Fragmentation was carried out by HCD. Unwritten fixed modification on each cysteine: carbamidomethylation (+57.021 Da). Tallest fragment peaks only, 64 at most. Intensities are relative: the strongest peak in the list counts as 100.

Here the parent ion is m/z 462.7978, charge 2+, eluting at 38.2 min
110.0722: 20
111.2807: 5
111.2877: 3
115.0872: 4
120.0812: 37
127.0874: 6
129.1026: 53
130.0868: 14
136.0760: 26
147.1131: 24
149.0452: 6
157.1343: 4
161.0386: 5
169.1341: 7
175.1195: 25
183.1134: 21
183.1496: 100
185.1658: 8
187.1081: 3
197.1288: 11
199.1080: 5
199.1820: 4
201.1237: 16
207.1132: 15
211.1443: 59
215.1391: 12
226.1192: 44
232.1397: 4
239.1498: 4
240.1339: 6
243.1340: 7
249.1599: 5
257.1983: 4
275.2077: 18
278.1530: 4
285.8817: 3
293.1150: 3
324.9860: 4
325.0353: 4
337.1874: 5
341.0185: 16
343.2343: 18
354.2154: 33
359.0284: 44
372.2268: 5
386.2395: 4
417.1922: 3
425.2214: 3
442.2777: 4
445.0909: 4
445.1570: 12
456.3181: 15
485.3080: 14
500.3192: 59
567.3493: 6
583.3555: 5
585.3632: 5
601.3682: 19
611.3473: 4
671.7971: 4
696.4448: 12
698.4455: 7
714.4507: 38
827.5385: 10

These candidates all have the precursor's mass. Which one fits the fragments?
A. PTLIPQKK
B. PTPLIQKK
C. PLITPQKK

C, namely PLITPQKK. Compare the matched b and y ions: 5 for A, 4 for B and 7 for C.

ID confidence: confident, 99%
What each peak is:
y1-H2O 129.1026
y1-NH3 130.0868
y1 147.1131
a2 183.1496
b2 211.1443
y2-H2O 257.1983
y2 275.2077
int PQK 354.2154
y3-NH3 386.2395
y4 500.3192
y5-H2O 583.3555
y5 601.3682
y6-H2O 696.4448
y6 714.4507
y7 827.5385